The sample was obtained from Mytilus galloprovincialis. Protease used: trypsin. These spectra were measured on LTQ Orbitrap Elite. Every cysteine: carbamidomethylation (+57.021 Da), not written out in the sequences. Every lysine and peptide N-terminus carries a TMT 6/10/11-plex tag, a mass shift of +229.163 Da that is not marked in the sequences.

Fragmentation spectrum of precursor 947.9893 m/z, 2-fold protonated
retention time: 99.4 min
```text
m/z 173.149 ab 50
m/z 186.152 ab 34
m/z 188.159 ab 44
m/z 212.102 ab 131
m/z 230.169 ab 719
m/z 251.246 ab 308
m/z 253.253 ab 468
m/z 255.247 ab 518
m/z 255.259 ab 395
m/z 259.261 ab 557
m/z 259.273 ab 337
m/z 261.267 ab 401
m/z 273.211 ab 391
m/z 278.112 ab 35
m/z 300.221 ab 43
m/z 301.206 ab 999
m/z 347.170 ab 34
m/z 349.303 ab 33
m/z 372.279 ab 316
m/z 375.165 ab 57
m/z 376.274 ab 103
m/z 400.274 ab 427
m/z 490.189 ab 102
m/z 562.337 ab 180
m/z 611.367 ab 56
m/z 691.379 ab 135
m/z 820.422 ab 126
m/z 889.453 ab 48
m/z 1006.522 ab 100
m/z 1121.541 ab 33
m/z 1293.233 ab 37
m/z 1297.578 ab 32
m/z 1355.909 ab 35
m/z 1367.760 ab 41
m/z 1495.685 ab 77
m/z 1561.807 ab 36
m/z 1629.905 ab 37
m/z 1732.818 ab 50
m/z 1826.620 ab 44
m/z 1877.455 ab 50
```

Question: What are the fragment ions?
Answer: 376.27 y1; 562.34 y3; 691.38 y4; 820.42 y5; 1006.52 y7; 1121.54 y8; 301.21 b1; 400.27 b2; 611.37 b4; 889.45 b6; 273.21 a1; 372.28 a2; 375.17 int(PNY); 490.19 int(PNYD); 230.17 whole tag

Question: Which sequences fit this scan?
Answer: AVPNYDSVEEGEK
Estimated confidence: confident
Other candidates: none close

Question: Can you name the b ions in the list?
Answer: b1, b2, b4 and b6.

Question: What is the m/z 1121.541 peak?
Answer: m/z 1121.541: y8, the last 8 residues (DSVEEGEK), charge 1+.

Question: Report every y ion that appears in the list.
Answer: y1, y3, y4, y5, y7 and y8.

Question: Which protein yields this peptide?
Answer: Peroxisomal multifunctional enzyme type 2 (MGAL_10B024221, A0A8B6HP91), residues 66 to 78.